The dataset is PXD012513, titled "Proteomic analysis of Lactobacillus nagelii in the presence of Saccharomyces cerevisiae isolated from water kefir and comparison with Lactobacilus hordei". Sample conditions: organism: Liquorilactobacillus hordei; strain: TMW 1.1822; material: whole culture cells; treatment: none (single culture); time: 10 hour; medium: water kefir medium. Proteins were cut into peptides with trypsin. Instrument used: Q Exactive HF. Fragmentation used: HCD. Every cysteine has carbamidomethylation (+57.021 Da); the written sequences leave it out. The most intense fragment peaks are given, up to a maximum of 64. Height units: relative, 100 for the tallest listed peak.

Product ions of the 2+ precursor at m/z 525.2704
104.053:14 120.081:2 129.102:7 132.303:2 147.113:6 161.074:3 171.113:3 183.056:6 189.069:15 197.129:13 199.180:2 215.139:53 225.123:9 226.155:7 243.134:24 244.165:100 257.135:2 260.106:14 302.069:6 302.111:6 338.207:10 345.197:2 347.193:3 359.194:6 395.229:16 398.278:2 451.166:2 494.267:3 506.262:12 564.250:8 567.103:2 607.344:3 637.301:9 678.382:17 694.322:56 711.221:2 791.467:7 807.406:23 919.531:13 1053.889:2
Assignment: ELIGMFDPK
How sure: almost certain, 99%
Elemental formula: C48H76N10O14S
Error: -0.1 ppm
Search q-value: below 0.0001
Species: Liquorilactobacillus hordei
Neutral mass: 1048.526 Da
Stretches of unproven order: E1-L2
Peak annotations:
147.11	y1 +K
244.17	y2 +P
359.19	y3 +D
506.26	y4 +F
637.30	y5 +M
694.32	y6 +G
807.41	y7 +I
243.13	b2 +EL
129.10	y1-H2O
226.16	y2-H2O
225.12	b2-H2O
338.21	b3-H2O
395.23	b4-H2O
215.14	a2
161.07	int. GM-CO
171.11	int. IG
189.07	int. GM
451.17	int. GMFD
104.05	Imm-M
120.08	Imm-F